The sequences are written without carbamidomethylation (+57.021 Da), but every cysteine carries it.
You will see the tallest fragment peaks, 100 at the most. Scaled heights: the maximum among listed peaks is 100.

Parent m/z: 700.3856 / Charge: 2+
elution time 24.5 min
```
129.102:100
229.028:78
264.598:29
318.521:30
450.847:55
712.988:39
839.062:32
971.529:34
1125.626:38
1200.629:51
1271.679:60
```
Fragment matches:
  971.529 y9
  1200.629 y12 +ASA
  1271.679 y13 +A
  1125.626 b11
Match: KAASAAQRELVAQG
Estimated confidence: 90%
Modified residues: none; Chemical formula: C58H102N20O20; Precursor mass error: -0.9 ppm; Bond coverage: 4 of 13; Protein match: Talin-1 (TLN1, Q9Y490); Residues: 2361-2374

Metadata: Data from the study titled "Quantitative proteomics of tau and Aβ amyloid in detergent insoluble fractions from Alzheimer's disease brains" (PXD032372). The sample was sourced from Homo sapiens. Conditions of this sample: material: frontal cortex; clinical group: Alzheimer's disease. Enzyme used for proteolysis: Lys-N. Spectra were acquired by HCD fragmentation; the instrument was Orbitrap Eclipse.